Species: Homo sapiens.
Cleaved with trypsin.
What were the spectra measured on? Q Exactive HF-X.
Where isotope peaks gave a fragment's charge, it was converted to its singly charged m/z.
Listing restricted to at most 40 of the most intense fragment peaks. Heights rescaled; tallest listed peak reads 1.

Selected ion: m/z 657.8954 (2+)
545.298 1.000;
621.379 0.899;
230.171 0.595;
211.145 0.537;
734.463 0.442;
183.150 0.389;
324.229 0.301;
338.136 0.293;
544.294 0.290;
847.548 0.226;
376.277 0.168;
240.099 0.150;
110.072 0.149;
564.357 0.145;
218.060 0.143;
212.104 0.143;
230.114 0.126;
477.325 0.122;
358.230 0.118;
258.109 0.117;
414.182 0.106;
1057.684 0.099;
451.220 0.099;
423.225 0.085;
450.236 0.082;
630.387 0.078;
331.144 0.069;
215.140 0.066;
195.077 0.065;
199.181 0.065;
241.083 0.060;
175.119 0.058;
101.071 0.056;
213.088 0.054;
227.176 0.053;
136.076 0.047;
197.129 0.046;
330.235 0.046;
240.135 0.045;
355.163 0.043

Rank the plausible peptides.
QEPLLIGSTK[+229.1629]
Chance of being right: 99%

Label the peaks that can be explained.
621.379 y4
230.171 whole tag
211.145 PL internal
734.463 y5
183.150 PL-CO internal
324.229 PLL internal
338.136 b3-NH3
847.548 y6
376.277 y1
240.099 b2-H2O
564.357 y3
230.114 a2
477.325 y2
258.109 b2
1057.684 y8
451.220 b4-NH3
450.236 b4-H2O
199.181 LL-CO internal
241.083 b2-NH3
101.071 a1
227.176 LL internal
355.163 b3

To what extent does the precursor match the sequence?
Calc. m/z 657.8952, error +0.4 ppm.

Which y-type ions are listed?
y1, y2, y3, y4, y5, y6 and y8.

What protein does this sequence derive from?
Fatty acid synthase (FASN, P49327), residues 317 to 326.